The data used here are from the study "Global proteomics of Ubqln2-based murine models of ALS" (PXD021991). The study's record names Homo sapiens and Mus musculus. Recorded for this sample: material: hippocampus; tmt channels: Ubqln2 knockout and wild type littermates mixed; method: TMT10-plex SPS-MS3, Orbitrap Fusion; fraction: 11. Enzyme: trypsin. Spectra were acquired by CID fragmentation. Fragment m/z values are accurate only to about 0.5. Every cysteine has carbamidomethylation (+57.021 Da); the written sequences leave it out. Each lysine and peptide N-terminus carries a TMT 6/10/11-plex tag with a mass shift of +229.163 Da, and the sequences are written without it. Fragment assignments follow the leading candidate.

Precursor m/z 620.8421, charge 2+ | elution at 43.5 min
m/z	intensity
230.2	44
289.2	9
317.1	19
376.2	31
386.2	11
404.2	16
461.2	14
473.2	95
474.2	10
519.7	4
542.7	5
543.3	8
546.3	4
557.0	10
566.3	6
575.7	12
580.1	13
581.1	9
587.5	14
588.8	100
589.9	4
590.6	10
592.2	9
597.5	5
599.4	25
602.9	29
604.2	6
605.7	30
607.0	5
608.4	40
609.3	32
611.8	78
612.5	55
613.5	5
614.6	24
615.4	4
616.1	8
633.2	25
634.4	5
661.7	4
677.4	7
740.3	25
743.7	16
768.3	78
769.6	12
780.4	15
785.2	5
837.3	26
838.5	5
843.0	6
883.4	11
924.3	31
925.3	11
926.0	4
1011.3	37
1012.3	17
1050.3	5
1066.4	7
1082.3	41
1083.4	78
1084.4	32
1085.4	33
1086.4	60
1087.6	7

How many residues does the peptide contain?
Number of residues: 7.

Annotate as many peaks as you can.
289.2: a1, 317.1: b1, 376.2: y1, 386.2: b2-H2O, 404.2: b2, 461.2: b3, 473.2: y2, 474.2: y2 isotope, 608.4: b4, 611.8: precursor-H2O++, 633.2: y3, 740.3: a5, 768.3: b5, 780.4: y4, 837.3: y5, 838.5: y5 isotope, 924.3: y6, 925.3: y6 isotope

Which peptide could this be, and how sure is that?
SSGFCPK
Probability correct: 99%

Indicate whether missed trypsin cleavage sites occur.
Missed sites: 0.

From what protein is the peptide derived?
Choline transporter-like protein 1 (Slc44a1, Q6X893, Mus musculus), residues 154 to 160.

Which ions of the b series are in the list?
b1, b2, b3, b4 and b5.

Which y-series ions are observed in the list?
y1, y2, y3, y4, y5 and y6.